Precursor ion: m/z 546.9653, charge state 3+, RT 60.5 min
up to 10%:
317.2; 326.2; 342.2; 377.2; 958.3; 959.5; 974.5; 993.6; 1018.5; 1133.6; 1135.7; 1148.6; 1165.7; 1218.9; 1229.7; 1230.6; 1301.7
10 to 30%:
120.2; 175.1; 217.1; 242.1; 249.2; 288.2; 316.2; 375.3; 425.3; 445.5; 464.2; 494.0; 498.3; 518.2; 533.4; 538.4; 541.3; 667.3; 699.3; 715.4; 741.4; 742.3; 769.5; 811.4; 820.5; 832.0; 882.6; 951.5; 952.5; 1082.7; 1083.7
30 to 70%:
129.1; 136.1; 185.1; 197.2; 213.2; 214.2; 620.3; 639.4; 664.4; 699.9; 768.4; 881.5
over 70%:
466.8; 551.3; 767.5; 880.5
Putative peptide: QLPAM[+15.9949]MALQTLHLR, 75%; or QLPAMM[+15.9949]ALQTLHLR, 25%
Too few site-determining ions to place the modification firmly.
From protein: Protein flightless-1 homolog (Flii, Q9JJ28)
Species: Mus musculus
Fragment ions, assuming the first:
175.1  y1
213.2  y3 2+
214.2  a2
242.1  b2
288.2  y2
425.3  y3
466.8  y12 3+
538.4  y4
541.3  parent-H2O 3+
551.3  b10 2+
639.4  y5
667.3  b12-H2O 2+
699.3  y12 2+
767.5  y6
768.4  y6 13C
880.5  y7
951.5  y8
952.5  y8 13C
1082.7  y9
1083.7  y9 13C
1229.7  y10
1230.6  y10 13C

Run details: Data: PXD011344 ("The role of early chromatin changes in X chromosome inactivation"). The sample material stems from Mus musculus. Conditions of this sample: strain: TX1072 female embryonic stem cell line or derived clone; material: embryonic stem cell nuclear extract; extract: anti-FLAG immunoprecipitation, on-bead digest. Enzyme used for proteolysis: trypsin. Setup: Orbitrap Fusion, HCD. Fragments were measured at unit resolution, so match them within 0.5 m/z.